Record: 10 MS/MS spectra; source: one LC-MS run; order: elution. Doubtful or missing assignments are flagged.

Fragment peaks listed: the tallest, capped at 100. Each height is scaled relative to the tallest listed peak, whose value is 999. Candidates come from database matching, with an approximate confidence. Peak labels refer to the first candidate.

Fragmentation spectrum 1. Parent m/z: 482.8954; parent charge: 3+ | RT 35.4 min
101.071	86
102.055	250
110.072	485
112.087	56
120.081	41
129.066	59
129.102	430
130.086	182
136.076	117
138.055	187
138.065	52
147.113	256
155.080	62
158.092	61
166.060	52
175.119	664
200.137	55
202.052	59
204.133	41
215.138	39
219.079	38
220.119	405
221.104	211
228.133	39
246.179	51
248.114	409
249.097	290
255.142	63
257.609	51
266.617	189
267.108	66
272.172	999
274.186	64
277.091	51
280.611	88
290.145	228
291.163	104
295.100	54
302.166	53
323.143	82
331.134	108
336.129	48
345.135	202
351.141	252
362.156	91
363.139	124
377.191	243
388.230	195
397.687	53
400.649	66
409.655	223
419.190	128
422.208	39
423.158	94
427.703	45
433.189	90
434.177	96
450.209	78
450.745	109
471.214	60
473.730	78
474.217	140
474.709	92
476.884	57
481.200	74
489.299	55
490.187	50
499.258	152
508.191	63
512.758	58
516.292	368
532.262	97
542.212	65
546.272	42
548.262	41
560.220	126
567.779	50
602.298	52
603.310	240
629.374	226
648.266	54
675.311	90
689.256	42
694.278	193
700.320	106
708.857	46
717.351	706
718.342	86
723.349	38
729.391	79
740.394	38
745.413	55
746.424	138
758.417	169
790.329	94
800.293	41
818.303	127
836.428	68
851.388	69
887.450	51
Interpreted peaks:
mz,ion
175.12,y1+
110.07,imm(H)
516.29,y4+
102.06,imm(E)
629.37,y5+
409.66,b6++
345.14,b5++
388.23,y3+
758.42,y6+
499.26,y4-NH3+
818.30,b6+
560.22,b4+
423.16,b3+
280.61,b4++
101.07,imm(Q)
267.11,a2+
400.65,b6-H2O++
542.21,b4-H2O+
274.19,y2+
158.09,y1-NH3+
512.76,y8++
476.88,p-H2O+++
112.09,imm(R-NH3)
295.10,b2+
277.09,b2-H2O+
887.45,y7+
567.78,y9-H2O++
336.13,b5-H2O++
689.26,b5+
800.29,b6-H2O+
740.39,y6-H2O+
Proposed sequence: [+27.9949]-EHQHEEIQNVR (0.55)

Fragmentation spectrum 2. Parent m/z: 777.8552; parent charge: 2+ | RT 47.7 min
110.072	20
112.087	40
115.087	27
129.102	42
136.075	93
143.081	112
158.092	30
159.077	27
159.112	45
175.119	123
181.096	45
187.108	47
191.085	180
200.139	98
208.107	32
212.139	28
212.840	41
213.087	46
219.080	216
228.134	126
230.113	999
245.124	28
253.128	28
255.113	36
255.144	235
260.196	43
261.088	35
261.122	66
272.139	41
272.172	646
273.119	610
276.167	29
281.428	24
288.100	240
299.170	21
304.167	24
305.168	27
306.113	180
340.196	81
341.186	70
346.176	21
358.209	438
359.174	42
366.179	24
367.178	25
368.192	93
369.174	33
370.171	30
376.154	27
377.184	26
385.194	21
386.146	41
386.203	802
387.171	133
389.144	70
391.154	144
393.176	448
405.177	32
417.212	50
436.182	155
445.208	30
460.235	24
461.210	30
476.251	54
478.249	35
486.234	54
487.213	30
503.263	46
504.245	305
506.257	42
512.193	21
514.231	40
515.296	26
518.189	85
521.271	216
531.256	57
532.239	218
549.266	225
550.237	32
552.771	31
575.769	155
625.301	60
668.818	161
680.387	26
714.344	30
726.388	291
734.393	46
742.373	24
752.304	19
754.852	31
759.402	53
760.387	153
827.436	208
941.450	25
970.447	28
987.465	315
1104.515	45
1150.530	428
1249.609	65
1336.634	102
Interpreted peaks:
mz,ion
273.12,y2-NH3+
1150.53,y9+
987.47,y8+
726.39,y6+
288.10,b3-H2O+
219.08,b2+
827.44,y7+
306.11,b3+
191.09,a2+
668.82,y11++
575.77,y9++
387.17,b4-H2O+
175.12,y1+
1336.63,y11+
136.08,imm(Y)
340.20,int PNK
1249.61,y10+
625.30,y10++
112.09,imm(R-NH3)
550.24,b5-H2O+
405.18,b4+
158.09,y1-NH3+
370.17,y3-NH3+
970.45,y8-NH3+
515.30,y4+
377.18,a4+
Proposed sequence: SMSVYC[+57.0215]TPNKPS[+27.9949]R (0.85)

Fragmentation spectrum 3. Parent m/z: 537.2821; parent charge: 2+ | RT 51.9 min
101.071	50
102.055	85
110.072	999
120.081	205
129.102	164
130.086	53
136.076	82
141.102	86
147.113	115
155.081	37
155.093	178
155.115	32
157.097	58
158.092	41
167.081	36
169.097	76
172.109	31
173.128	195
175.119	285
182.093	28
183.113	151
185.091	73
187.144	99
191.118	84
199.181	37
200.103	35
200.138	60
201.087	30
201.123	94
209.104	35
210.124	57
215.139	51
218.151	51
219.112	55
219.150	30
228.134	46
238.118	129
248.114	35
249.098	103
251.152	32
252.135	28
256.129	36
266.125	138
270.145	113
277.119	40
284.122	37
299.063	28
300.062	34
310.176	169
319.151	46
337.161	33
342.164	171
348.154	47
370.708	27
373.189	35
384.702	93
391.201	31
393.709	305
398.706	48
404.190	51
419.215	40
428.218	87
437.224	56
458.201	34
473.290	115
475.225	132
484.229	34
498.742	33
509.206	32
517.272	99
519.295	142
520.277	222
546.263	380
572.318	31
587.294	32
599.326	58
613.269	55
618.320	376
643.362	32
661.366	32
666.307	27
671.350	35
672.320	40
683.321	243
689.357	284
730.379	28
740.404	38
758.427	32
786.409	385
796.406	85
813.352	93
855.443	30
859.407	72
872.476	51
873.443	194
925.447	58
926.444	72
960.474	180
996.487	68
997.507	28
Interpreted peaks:
mz,ion
786.41,y7+
618.32,y5+
393.71,y7++
175.12,y1+
689.36,y6+
173.13,a2+
873.44,y8+
960.47,y9+
183.11,b2-H2O+
238.12,int SPA-H2O
270.15,b3-H2O+
517.27,y4+
201.12,b2+
384.70,y7-H2O++
428.22,y8-H2O++
437.22,y8++
404.19,y3+
158.09,y1-NH3+
256.13,int SPA
671.35,y6-H2O+
Proposed sequence: LSSPATLNS[+27.9949]R (0.90)

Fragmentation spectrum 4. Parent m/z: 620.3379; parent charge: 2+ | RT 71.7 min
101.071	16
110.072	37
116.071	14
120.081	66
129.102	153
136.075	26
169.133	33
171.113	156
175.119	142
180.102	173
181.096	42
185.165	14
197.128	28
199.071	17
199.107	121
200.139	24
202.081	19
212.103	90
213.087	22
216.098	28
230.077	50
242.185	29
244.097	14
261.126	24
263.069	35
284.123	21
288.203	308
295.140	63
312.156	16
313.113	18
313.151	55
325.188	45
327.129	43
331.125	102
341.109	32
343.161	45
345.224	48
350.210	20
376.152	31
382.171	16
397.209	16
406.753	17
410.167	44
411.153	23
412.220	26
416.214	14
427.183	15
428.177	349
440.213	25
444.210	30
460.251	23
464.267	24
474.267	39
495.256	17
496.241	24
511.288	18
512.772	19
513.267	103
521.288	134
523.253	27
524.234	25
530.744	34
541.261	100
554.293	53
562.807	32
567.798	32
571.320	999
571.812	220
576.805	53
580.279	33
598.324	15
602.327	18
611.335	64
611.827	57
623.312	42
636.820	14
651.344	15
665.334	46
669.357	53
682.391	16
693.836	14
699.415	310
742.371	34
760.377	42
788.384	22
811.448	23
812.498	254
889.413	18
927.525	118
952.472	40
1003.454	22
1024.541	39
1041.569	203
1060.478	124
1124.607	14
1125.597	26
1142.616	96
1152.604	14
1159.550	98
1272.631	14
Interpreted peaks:
mz,ion
571.32,y5+
428.18,b4+
699.42,y6+
288.20,y2+
812.50,y7+
571.81,y10++
1041.57,y9+
171.11,a2+
175.12,y1+
521.29,y9++
199.11,b2+
927.53,y8+
513.27,a5+
331.13,int TND
541.26,b5+
1142.62,y10+
611.34,p-H2O++
295.14,b3-H2O+
611.83,p-NH3++
313.15,b3+
554.29,y5-NH3+
669.36,b6+
230.08,int ND
343.16,int NDL
410.17,b4-H2O+
181.10,b2-H2O+
952.47,b9+
474.27,y4+
1024.54,y9-NH3+
562.81,y10-H2O++
444.21,int TNDL
242.19,int LK
216.10,int TN
523.25,b5-H2O+
412.22,b8++
1125.60,y10-NH3+
524.23,b5-NH3+
464.27,y8++
411.15,b4-NH3+
284.12,int PGE
350.21,y6++
202.08,int ND-CO
512.77,y9-NH3++
313.11,int TND-H2O
406.75,y7++
397.21,int PGEL
682.39,y6-NH3+
651.34,b6-H2O+
1124.61,y10-H2O+
Proposed sequence: PTNDLKPGELR (0.99)

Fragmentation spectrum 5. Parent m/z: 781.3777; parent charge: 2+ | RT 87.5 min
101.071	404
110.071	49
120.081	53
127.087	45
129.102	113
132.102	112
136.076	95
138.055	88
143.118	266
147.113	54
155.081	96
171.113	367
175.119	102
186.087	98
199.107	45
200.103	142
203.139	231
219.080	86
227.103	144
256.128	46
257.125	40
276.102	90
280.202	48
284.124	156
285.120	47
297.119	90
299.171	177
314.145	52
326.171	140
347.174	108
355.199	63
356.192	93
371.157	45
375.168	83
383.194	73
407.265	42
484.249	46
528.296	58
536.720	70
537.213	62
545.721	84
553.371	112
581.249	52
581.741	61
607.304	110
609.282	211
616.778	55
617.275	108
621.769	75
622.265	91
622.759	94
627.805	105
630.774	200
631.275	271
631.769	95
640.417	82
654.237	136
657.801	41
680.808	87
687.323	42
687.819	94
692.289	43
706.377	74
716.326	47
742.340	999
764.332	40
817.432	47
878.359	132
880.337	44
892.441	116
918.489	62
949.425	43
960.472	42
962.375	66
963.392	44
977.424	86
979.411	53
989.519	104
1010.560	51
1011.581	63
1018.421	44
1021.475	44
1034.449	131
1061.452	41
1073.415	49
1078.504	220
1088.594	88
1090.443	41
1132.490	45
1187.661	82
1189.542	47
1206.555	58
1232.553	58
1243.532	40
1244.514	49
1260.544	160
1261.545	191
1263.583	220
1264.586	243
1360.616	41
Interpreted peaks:
mz,ion
101.07,imm(Q)
171.11,b2+
143.12,a2+
1264.59,y13+ iso1
203.14,y2+
1263.58,y13+
1078.50,y11+
1261.55,b13+ iso1
299.17,b3+
1260.54,b13+
284.12,int GPE
326.17,int PEV
878.36,b9+
1034.45,b11+
892.44,y9+
132.10,y1+
356.19,b4+
977.42,b10+
383.19,int VGPE
1206.56,y12+
528.30,y5+
1232.55,a13+
314.15,int QGQ
1189.54,y12-NH3+
484.25,b5+
1021.48,y10+
1243.53,b13-NH3+
257.13,int AQG
Proposed sequence: VAQGQGEGEVGPEVAL + a sodium ion in place of a proton (+21.982 Da) (site open) (0.90)

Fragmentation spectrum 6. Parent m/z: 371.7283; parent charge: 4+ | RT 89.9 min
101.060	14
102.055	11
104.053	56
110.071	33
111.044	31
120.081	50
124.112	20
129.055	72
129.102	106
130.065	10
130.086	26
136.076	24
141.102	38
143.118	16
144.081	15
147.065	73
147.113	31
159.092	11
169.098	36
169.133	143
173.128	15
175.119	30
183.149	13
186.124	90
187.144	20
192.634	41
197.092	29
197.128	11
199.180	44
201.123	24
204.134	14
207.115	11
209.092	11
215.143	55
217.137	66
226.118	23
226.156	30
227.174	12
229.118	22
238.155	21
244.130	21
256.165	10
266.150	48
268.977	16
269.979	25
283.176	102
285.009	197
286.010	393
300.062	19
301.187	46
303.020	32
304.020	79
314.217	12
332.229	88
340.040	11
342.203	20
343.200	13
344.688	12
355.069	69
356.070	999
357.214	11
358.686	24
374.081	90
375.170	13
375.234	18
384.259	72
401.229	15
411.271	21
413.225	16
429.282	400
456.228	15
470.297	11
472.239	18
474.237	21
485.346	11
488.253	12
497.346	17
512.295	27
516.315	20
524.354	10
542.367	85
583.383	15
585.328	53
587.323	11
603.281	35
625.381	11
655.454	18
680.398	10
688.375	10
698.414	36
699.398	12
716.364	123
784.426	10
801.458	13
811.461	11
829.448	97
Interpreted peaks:
mz,ion
429.28,y3+
716.36,b6+
129.10,y1-H2O+
829.45,b7+
332.23,y2+
542.37,y4+
217.14,a2+
104.05,imm(M)
215.14,y3++
147.11,y1+
130.09,y1-NH3+
358.69,b6++
411.27,y3-H2O+
474.24,int MDKV
342.20,int VEL
655.45,y5+
472.24,int DKVE
375.17,int MDK
343.20,int DKV
801.46,a7+
314.22,y2-H2O+
488.25,b4+
357.21,int KVE
102.06,imm(E)
470.30,int KVEL
587.32,b5+
524.35,y4-H2O+
Proposed sequence: LMDKVELLLPK[+57.0215]K (0.75)

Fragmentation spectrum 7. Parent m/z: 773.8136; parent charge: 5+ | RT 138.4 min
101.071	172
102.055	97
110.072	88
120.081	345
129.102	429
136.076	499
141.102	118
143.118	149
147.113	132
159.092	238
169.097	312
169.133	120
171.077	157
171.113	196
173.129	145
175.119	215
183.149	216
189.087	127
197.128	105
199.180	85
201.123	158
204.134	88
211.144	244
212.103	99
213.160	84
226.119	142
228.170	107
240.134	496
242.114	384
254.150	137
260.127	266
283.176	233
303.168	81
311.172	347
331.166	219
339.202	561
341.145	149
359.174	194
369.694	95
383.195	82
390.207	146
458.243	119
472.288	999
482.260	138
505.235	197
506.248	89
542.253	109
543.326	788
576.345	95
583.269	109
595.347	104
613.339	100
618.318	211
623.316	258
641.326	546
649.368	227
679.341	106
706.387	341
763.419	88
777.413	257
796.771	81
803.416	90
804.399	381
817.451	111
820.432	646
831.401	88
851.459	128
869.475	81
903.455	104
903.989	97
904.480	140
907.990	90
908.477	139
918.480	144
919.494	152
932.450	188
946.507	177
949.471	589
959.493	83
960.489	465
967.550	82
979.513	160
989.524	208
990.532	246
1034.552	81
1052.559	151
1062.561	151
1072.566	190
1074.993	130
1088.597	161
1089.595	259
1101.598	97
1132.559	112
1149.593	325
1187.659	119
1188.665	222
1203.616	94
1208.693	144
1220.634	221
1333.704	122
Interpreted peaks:
mz,ion
472.29,y4+
543.33,y5+
820.43,y7+
949.47,y8+
339.20,int PLQ
641.33,b8+
136.08,imm(Y)
240.13,int AAP
960.49,b19-H2O++
242.11,b3-H2O+
311.17,int PGGV
120.08,imm(F)
706.39,y6+
1149.59,y10+
169.10,int AP
260.13,b3+
623.32,b8-H2O+
211.14,int PL
1220.63,y11+
331.17,b4+
183.15,int PL-CO
175.12,y1+
171.11,int GL
932.45,y8-NH3+
101.07,imm(Q)
979.51,b11+
201.12,int SL
171.08,b2-H2O+
1062.56,y9+
341.15,int PQD
143.12,int GL-CO
173.13,int SL-CO
226.12,int QP
482.26,int PN[+0.9840]GLV
254.15,int GVP
851.46,b10+
189.09,b2+
1333.70,y12+
169.13,int VP-CO
141.10,int AP-CO
1132.56,y10-NH3+
583.27,int PQDLE
542.25,b7+
679.34,int PLQPQD
197.13,int VP
595.35,int PN[+0.9840]GLVI
212.10,int PGG
102.06,imm(E)
1203.62,y11-NH3+
803.42,y7-NH3+
907.99,y17++
213.16,int LV
383.20,int LPN[+0.9840]G
303.17,a4+
Proposed sequence: TSAAPGGVPLQPQDLEFTKLPN[+0.9840]GLVIASLENYAPLSR (0.90)

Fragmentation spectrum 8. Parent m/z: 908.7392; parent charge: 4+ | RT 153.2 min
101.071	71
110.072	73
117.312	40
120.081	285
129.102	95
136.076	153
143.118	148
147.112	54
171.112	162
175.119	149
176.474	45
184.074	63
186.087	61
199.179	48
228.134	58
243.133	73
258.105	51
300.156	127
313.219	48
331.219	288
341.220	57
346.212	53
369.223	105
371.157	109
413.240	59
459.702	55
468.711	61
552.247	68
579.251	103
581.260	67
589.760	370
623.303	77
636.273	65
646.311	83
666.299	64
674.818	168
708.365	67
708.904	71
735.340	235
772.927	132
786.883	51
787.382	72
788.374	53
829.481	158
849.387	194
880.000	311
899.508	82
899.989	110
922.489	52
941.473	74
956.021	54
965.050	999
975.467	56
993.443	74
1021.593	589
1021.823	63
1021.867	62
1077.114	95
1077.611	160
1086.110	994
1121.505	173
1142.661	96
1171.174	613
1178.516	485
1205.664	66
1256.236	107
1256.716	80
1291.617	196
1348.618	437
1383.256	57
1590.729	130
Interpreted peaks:
mz,ion
965.05,y17++
1086.11,y19++
1171.17,y21++
1021.59,y18++
1178.52,b12+
1348.62,b14+
589.76,b12++
880.00,y15++
331.22,y2+
735.34,b7+
1291.62,b13+
849.39,b8+
1121.51,b11+
674.82,b14++
171.11,int GL
1077.61,y19-NH3++
829.48,y14++
175.12,y1+
143.12,int GL-CO
772.93,y13++
1590.73,b16+
300.16,int DLA
899.99,y16-NH3++
371.16,b3+
1256.24,y23++
579.25,b5+
1142.66,y20++
1077.11,y19-H2O++
646.31,b13++
899.51,y25+++
993.44,b10+
110.07,imm(H)
243.13,int IE
787.38,b16-H2O++ iso1
101.07,imm(Q)
708.90,y12++
552.25,b11-H2O++
581.26,b12-NH3++
636.27,b6+
666.30,b14-NH3++
468.71,b9++
186.09,int GQ
413.24,int LGIE
228.13,int GLG
341.22,int QLV
1383.26,y26-H2O++
459.70,b9-H2O++
786.88,b16-H2O++
Proposed sequence: [+27.9949]-NDLAHGVNSGQGLGIEIIGTLQLVLC[+57.0215]VLATTDRR (0.80)

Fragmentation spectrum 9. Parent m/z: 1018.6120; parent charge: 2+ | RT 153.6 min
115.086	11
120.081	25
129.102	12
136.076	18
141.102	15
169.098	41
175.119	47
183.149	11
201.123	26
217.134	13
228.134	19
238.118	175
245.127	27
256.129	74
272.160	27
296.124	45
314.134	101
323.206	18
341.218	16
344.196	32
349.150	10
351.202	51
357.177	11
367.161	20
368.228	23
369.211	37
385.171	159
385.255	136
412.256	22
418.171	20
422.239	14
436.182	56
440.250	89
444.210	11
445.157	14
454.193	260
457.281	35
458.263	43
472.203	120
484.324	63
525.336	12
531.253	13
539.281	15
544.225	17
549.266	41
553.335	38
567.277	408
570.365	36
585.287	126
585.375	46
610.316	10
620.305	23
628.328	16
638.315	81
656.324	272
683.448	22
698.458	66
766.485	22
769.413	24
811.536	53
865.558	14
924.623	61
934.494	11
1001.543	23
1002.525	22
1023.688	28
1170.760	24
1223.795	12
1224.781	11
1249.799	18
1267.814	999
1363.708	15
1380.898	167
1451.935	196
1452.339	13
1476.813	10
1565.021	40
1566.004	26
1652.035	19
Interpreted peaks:
mz,ion
1267.81,y11+
567.28,b6-H2O+
656.32,b7+
454.19,b5-H2O+
1451.94,y13+
238.12,int PAS-H2O
1380.90,y12+
385.17,b4+
385.26,y3+
585.29,b6+
472.20,b5+
314.13,b3+
440.25,int PASLA
638.32,b7-H2O+
256.13,int PAS
698.46,y6+
484.32,y4+
924.62,y8+
811.54,y7+
175.12,y1+
585.38,y5+
296.12,b3-H2O+
169.10,int PA
1565.02,y14+
553.34,int PASLAL
369.21,int PASL
570.37,int PFVLI
457.28,int LPFV
344.20,int PFV
1023.69,y9+
272.16,int ASL
245.13,int PF
201.12,int SL
120.08,imm(F)
769.41,b8+
1170.76,y10+
368.23,y3-NH3+
683.45,int PFVLIL
367.16,b4-H2O+
1652.04,y15+
1249.80,y11-H2O+
628.33,a7+
141.10,int PA-CO
217.13,int PF-CO
357.18,a4+
444.21,a5+
Proposed sequence: [+27.9949]-STPASLALPFVLILTVPLR (0.80); alternatively S[+27.9949]TPASLALPFVLILTVPLR (0.05)
Same sequence; the site is what is uncertain.

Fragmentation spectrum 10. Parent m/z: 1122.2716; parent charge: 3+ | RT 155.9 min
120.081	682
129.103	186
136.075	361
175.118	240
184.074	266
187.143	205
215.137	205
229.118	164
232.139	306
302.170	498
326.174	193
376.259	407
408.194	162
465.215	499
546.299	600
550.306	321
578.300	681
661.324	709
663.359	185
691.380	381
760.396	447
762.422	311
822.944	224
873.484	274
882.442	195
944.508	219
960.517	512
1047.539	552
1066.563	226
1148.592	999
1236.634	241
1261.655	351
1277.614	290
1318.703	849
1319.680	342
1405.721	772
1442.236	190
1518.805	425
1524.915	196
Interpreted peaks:
mz,ion
1148.59,y11+
1318.70,y13+
1405.72,y14+
661.32,y6+
578.30,b5+
546.30,y5+
1047.54,y10+
960.52,y9+
465.22,b4+
302.17,int ITS
760.40,y7+
1518.81,y15+
691.38,b6+
136.08,imm(Y)
1261.66,y12+
550.31,a5+
762.42,b7+
232.14,y2+
1277.61,b12+
873.48,y8+
175.12,y1+
215.14,int IT
187.14,int IT-CO
408.19,int MYI
Proposed sequence: AVMYIIAQC[+57.0215]VGAIVATAILSGITSSLVDNSLGR picked at isotope +1 (0.99)

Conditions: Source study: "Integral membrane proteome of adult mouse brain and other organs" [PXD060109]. Sample species: Mus musculus. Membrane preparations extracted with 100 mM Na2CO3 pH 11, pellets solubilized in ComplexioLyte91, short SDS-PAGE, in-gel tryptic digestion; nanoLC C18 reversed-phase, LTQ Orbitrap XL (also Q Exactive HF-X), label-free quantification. Sample details: genotype: wild type; material: heart; extract: integral membrane fraction (carbonate-extracted); time: adult. Proteins were digested with trypsin.